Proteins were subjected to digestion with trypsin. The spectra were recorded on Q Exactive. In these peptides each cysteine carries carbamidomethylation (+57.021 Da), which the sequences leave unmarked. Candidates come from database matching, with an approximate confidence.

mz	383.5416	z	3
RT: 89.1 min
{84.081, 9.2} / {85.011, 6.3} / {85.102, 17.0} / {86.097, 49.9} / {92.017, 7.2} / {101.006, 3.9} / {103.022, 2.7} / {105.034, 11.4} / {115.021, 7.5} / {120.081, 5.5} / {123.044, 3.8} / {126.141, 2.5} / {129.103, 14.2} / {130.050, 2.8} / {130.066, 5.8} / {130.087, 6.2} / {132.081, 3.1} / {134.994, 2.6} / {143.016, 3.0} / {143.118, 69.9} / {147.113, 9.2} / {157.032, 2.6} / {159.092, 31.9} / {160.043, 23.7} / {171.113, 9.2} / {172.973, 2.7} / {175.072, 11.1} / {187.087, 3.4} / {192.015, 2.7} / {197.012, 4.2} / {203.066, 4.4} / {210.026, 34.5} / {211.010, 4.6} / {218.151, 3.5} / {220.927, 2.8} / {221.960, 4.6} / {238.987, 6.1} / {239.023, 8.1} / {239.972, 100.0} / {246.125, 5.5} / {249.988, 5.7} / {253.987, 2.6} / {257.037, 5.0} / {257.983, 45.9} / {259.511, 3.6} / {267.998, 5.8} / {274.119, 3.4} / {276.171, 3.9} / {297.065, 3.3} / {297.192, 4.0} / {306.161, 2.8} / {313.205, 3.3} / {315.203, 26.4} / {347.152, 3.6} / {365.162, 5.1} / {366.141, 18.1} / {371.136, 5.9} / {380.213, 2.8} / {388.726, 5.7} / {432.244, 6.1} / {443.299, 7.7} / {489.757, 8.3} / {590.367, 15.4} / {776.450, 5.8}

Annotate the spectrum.
- 147.11: y1 +K
- 218.15: y2 +A
- 315.20: y3 +P
- 443.30: y4 +K
- 590.37: y5 +F
- 776.45: y6 +W
- 388.73: y6++
- 432.24: y7++ +S
- 489.76: y8++ +D
- 171.11: b2 +GL
- 129.10: y1-H2O
- 130.09: y1-NH3
- 297.19: y3-H2O
- 380.21: y6-NH3++
- 143.12: a2
- 84.08: imm. K-NH3
- 86.10: imm. L/I
- 120.08: imm. F
- 159.09: imm. W

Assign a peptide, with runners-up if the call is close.
- GLDSWFKPAK - 99%

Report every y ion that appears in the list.
y1, y2, y3, y4, y5, y6, y7 and y8.

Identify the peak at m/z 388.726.
m/z 388.726: y6++, the last 6 residues (WFKPAK), charge 2+.

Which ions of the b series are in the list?
b2.